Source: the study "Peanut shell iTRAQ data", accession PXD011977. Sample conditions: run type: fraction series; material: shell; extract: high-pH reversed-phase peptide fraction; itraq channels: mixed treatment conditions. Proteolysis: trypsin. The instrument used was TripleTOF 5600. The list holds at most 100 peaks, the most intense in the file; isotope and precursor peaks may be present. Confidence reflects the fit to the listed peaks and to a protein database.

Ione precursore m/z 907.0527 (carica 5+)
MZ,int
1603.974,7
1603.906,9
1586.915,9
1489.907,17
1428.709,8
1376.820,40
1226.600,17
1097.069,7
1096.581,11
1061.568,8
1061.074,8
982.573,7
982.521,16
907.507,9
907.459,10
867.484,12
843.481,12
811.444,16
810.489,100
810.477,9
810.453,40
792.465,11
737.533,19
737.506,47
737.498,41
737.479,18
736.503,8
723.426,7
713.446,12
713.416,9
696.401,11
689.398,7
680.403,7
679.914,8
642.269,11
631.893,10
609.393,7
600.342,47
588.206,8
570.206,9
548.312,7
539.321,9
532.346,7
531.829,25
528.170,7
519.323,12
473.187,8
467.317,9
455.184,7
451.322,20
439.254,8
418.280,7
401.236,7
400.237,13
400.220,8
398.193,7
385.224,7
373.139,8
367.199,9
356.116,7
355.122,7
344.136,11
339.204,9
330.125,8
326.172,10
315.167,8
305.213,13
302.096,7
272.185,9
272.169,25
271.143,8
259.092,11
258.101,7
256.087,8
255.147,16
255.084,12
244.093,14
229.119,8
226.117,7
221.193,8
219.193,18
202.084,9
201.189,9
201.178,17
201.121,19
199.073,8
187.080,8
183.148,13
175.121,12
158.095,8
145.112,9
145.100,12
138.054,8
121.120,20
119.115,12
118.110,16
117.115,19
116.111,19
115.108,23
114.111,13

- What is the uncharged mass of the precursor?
  4530.227 Da [(m/z − 1.00728) × 5].

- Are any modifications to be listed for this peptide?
  Yes, the following: an iTRAQ 8-plex tag on the N-terminus and an iTRAQ 8-plex tag on K1.

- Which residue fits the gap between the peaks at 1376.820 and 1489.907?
  With a residue mass of 113.084, leucine or isoleucine (L/I) matches the gap of 113.087.

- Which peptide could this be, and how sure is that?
  (+304.21)-K(+304.21)PVEISNLNEESGDAVEDLDDVAEQDEGDPISLQPR (prob. 99%)

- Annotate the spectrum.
  y7 at 810.489; y5 at 600.342; b1 at 737.506; b7 at 1376.820; b4(2+) at 531.829; y2 at 272.169; reporter at 115.108; reporter at 121.120; reporter at 116.111; reporter at 117.115; b8 at 1489.907; y11 at 1226.600; y2-NH3 at 255.147; reporter at 118.110; y9 at 982.521; GDA internal at 244.093; y3 at 400.237; reporter at 114.111; reporter at 119.115; y1 at 175.121; y6-NH3 at 696.401; y7-H2O at 792.465; b15(2+) at 1096.581; b6(2+) at 631.893; b3(2+) at 467.317; y6 at 713.416; b9-NH3 at 1586.915; b14(2+) at 1061.074; EDLD internal at 473.187; y1-NH3 at 158.095; b7-H2O(2+) at 679.914; PVEI internal at 439.254; DDV internal at 330.125; b14(2+)+i at 1061.568; b7-NH3(2+) at 680.403; b9 at 1603.974; DEG internal at 302.096; y3+i at 401.236

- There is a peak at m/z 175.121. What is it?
  At m/z 175.121 the ion is y1, which denotes the last residue (R), charge 1+.